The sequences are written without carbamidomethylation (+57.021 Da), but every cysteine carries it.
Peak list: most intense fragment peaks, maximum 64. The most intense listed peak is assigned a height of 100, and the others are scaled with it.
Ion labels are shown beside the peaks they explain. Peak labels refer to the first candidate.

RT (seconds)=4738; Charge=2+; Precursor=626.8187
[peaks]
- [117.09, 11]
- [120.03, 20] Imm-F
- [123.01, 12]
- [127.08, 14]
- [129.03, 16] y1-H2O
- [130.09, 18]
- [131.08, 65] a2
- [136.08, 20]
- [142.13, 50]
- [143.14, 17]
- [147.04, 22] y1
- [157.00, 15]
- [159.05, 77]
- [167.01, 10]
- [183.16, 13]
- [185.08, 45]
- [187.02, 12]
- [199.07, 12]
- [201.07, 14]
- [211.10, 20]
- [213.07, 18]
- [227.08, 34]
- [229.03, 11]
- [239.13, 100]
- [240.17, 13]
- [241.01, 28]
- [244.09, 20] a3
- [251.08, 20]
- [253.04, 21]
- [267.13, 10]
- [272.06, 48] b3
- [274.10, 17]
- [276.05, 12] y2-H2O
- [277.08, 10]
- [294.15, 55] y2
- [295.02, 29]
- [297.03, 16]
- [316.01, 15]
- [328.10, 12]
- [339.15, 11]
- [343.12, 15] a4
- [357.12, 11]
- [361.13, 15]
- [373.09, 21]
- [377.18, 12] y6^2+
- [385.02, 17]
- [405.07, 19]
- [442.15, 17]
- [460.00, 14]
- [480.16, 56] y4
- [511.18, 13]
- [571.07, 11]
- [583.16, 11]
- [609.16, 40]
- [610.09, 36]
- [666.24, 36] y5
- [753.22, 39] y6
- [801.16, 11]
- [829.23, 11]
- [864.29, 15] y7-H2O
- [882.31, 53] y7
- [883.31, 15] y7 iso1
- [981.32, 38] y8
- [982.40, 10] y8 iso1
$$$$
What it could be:
  SALVESWGEFK	almost certain, 99%
Calculated mass: 1251.6136 Da; Precursor error: +7.4 ppm; Precursor neutral mass: 1251.623 Da; Residues whose order the peaks leave open: S1-L3, G8-E9

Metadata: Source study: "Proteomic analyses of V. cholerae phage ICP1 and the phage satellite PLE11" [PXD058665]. The study's record names Vibrio cholerae O1 biovar El Tor str. N16961 and Vibrio phage ICP1_2006_E. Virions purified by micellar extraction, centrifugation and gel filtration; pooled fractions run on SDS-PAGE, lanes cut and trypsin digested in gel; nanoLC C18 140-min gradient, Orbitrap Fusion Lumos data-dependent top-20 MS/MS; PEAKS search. Sample details: strain: ICP1_2006_Dha_E deltaCRISPR deltacas2-3; material: purified ICP1 virions; genotype: PLE-negative host; treatment: infection with ICP1_2006_Dha_E deltaCRISPR deltacas2-3 at MOI 2.5. Digestion protease: trypsin. Acquired on Orbitrap Fusion Lumos with HCD. The fragment scans are low resolution (about ±0.5 m/z).